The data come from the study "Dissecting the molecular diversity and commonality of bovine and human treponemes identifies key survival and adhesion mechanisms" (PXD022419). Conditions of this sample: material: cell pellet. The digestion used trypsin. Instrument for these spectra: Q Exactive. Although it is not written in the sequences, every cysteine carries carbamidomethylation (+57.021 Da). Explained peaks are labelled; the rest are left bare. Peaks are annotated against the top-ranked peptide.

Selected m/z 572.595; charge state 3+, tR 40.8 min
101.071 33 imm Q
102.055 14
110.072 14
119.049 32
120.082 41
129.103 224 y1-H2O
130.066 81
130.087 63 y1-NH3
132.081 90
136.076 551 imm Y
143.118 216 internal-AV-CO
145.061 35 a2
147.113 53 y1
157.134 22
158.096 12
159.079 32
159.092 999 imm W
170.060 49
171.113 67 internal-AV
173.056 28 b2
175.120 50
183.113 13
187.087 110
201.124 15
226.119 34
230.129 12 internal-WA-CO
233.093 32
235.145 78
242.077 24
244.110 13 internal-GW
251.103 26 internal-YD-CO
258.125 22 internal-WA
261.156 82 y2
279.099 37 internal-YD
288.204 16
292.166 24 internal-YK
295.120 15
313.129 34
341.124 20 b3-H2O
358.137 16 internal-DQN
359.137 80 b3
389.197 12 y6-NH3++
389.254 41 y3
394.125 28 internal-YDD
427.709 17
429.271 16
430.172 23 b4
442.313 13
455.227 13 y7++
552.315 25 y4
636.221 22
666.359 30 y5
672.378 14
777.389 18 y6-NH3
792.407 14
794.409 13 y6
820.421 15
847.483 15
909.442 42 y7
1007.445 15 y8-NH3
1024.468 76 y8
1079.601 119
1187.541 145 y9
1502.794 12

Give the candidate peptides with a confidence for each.
- N(deam)GWAVYDDQNYKNK - very strong, 98%